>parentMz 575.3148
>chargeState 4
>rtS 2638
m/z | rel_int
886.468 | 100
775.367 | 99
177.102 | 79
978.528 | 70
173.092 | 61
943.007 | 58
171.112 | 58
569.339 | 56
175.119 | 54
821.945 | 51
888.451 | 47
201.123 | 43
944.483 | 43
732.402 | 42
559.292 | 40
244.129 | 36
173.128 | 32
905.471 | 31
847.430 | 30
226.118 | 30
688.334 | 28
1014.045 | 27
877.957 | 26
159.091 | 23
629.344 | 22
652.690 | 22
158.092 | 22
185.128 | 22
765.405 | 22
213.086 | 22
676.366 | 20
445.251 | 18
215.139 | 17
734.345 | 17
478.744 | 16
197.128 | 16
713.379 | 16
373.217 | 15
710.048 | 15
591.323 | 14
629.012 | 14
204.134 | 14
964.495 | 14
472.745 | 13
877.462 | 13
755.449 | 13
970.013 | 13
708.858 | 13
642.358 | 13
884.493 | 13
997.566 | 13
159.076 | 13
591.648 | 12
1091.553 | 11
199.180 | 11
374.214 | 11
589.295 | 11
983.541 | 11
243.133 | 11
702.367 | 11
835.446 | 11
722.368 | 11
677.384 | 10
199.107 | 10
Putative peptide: VATAALEILRDEKLSENAQAR (0.99)
Calculated mass: 2297.2339 Da
Precursor mass error: -1.7 ppm
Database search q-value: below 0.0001
From protein: Ornithine aminotransferase (PTTT1_LOCUS13714, A0A8J9SIF5)
Protein positions: 112-132
Protein's organism: Phaeodactylum tricornutum
Measured neutral mass: 2297.230 Da
Stretches of unproven order: V1-A2, R10-K13, Q19-A20
Ions assigned:
886.468,y15^2
775.367,y7
978.528,y17^2
173.092,internal AT
943.007,y16^2
171.112,b2
175.119,y1
821.945,y14^2
888.451,y8
201.123,internal LS
559.292,y5
244.129,internal ATA
173.128,internal LS-CO
226.118,internal ATA-H2O
688.334,y6
1014.045,y18^2
877.957,y15-NH3^2
629.344,y16^3 13C
652.690,y17^3
158.092,y1-NH3
185.128,internal AL
765.405,y13^2
676.366,y18^3
445.251,y4
215.139,internal LE-CO
710.048,y19^3
629.012,y16^3
877.462,y15-H2O^2
970.013,y17-NH3^2
708.858,y12^2
374.214,y3
243.133,internal LE

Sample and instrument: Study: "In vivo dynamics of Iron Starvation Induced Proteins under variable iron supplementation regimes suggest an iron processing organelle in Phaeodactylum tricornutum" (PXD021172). Derived from Phaeodactylum tricornutum. Conditions of this sample: material: cells. For digestion, trypsin was used. The peptides were measured on Q Exactive Plus.